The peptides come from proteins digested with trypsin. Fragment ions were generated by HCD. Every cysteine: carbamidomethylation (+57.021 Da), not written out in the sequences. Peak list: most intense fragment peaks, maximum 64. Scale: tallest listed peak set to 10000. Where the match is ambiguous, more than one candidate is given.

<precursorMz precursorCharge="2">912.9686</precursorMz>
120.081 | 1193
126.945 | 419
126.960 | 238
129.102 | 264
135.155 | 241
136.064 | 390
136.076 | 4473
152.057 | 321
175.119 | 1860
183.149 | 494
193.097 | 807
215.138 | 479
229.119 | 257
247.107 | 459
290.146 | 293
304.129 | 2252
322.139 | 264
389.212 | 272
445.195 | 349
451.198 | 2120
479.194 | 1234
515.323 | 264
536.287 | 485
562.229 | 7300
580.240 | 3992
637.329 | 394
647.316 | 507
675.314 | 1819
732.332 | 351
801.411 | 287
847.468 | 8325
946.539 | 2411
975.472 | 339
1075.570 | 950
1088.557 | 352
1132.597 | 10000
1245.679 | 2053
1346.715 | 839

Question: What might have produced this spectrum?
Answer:
- (pyro)-QFGYTIGEVPITFVDR, probable

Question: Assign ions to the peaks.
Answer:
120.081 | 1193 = imm(F)
126.945 | 419 = unassigned
126.960 | 238 = unassigned
129.102 | 264 = unassigned
135.155 | 241 = unassigned
136.064 | 390 = unassigned
136.076 | 4473 = imm(Y)
152.057 | 321 = unassigned
175.119 | 1860 = y1
183.149 | 494 = unassigned
193.097 | 807 = unassigned
215.138 | 479 = int(TI)
229.119 | 257 = int(EV)
247.107 | 459 = unassigned
290.146 | 293 = y2
304.129 | 2252 = int(GYT-H2O)
322.139 | 264 = int(GYT)
389.212 | 272 = y3
445.195 | 349 = unassigned
451.198 | 2120 = a4
479.194 | 1234 = b4
515.323 | 264 = unassigned
536.287 | 485 = y4
562.229 | 7300 = b5-H2O
580.240 | 3992 = b5
637.329 | 394 = y5
647.316 | 507 = unassigned
675.314 | 1819 = b6-H2O
732.332 | 351 = b7-H2O
801.411 | 287 = unassigned
847.468 | 8325 = y7
946.539 | 2411 = y8
975.472 | 339 = unassigned
1075.570 | 950 = y9
1088.557 | 352 = unassigned
1132.597 | 10000 = y10
1245.679 | 2053 = y11
1346.715 | 839 = y12